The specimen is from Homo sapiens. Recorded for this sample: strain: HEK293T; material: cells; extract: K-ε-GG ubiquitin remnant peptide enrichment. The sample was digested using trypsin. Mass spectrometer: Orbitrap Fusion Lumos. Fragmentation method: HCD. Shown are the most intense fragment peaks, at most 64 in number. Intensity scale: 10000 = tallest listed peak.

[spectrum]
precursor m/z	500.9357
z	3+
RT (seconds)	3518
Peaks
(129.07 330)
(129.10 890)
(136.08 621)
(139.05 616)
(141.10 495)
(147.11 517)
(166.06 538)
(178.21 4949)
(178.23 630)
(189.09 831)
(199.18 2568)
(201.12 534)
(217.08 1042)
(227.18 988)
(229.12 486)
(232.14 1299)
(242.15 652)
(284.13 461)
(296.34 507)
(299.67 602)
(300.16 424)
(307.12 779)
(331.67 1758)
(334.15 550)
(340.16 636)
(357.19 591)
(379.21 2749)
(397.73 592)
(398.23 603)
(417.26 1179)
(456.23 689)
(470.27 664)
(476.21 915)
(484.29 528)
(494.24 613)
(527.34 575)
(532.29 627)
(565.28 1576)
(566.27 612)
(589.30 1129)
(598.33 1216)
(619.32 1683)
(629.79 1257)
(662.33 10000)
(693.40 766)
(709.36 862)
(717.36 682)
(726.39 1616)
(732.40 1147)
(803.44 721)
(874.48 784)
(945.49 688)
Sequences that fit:
1) NK[GG]LQQLPADFGR, 0.99
Molecular formula: C65H105N21O20; Calculated mass: 1499.7845 Da; Mass error: +0.5 ppm; Explained intensity: 43%; Cleavages seen: 9 of 11; Protein: Leucine-rich repeat-containing protein 59 (LRRC59, Q96AG4); Location: 72-83; Measured neutral mass: 1499.785 Da; Order not fixed by the main ion series: N1-K2, G11-R12
Fragment assignments: y2 = 232.14, internal LQ = 242.15, internal PAD = 284.13, b4²⁺ = 299.67, y6²⁺ = 331.67, b2-NH3 = 340.16, b2 = 357.19, y3 = 379.21, b3 = 470.27, y4 = 494.24, y5 = 565.28, b4 = 598.33, y6 = 662.33, b5-NH3 = 709.36, b5 = 726.39